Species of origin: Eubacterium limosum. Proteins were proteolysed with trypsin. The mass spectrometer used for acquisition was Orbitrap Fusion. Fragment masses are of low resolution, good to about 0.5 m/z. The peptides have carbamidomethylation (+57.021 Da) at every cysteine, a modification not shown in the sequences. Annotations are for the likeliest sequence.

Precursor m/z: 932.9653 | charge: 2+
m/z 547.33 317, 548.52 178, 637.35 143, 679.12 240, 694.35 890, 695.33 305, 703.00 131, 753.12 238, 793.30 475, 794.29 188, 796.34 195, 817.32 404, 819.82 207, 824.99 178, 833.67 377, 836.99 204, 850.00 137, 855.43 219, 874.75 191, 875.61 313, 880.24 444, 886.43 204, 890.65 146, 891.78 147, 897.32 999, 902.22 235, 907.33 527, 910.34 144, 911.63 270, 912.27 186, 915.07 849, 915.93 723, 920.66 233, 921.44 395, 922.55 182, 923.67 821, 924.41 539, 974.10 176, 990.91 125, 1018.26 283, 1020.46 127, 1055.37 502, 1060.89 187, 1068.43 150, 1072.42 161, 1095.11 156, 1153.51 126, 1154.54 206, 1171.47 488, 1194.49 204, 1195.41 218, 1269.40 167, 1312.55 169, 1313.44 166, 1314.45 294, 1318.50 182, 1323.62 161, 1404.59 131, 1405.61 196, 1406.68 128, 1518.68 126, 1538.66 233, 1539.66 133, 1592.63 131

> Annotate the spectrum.
547.33 = y5; 694.35 = y6 +F; 793.30 = y7 +V; 1194.49 = y10 +CQL; 1323.62 = y11 +E; 1538.66 = y13 +NT; 1072.42 = b9; 1171.47 = b10 +V; 1318.50 = b11 +F; 1518.68 = b13 +AE; 1153.51 = b10-H2O; 1154.54 = b10-NH3; 923.67 = precursor-H2O 2+; 695.33 = y6 isotope; 794.29 = y7 isotope; 1539.66 = y13 isotope

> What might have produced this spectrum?
  INVNTECQLVFAEATR 0.99

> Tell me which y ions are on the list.
y5, y6, y7, y10, y11 and y13.

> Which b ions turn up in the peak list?
b9, b10, b11 and b13.